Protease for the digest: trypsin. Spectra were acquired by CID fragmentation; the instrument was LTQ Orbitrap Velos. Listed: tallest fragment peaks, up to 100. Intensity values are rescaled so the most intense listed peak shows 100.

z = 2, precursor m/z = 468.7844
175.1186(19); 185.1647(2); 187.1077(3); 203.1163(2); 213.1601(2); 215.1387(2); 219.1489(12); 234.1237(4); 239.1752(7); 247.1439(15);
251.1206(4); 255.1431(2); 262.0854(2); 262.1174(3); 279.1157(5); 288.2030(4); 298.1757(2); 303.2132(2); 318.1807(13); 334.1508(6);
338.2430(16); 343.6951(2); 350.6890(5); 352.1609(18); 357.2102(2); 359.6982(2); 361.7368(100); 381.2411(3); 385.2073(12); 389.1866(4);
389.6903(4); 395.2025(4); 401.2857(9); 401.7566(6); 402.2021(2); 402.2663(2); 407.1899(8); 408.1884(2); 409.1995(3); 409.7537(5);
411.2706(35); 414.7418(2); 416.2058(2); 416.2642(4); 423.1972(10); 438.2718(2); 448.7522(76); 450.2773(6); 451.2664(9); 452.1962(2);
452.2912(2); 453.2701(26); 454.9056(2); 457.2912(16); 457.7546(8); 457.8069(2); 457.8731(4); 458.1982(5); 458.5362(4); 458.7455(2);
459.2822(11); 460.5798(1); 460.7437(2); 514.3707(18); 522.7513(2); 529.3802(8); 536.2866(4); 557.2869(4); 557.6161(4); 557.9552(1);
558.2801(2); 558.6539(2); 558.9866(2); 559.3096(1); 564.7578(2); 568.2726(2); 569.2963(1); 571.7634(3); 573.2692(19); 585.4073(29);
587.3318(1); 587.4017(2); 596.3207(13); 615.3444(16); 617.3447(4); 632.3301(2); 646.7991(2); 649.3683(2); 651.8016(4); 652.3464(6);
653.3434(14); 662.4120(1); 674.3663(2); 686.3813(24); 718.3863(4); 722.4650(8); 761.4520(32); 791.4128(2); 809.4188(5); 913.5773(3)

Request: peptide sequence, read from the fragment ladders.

The precursor ion (m/z 468.7844, charge 2+) has a neutral mass of 935.554 Da.

y series, reading in from the C-terminus, initial value water plus a proton (19.018):
y1 175.1186: +156.1008 = R
y2 288.2030: +113.0844 = L/I
y3 401.2857: +113.0827 = L/I
y4 514.3707: +113.0850 = L/I
y5 585.4073: +71.0366 = A
y6 722.4650: +137.0577 = H
Interval from the last y ion to the full peptide (MH+): 214.10 = possibly D + V (order not shown)

b ions, from the N-terminus, starting at a proton (1.007):
b(n) 352.1609: +351.1536 = unidentified residues
b(n) 423.1972: +71.0363 = A
b(n) 536.2866: +113.0894 = L/I
b(n) 649.3683: +113.0817 = L/I
Final b -> MH+ less water: 269.18 = possibly L/I + R (order not shown)

That gives <214.10>HALLLR; these steps do not settle the rest. Read L as L or I.

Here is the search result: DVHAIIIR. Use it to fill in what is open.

Gap 214.10 -> DV (214.095)
Its calculated mass is 935.555 Da, and the precursor gives 935.554.

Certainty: 99%
Interpreted peaks: 175.1186 = y1 +R | 288.2030 = y2 +I | 401.2857 = y3 +I | 514.3707 = y4 +I | 585.4073 = y5 +A | 722.4650 = y6 +H | 361.7368 = y6++ | 411.2706 = y7++ +V | 352.1609 = b3 +DVH | 423.1972 = b4 +A | 536.2866 = b5 +I | 649.3683 = b6 +I | 334.1508 = b3-H2O | 187.1077 = a2 | 395.2025 = a4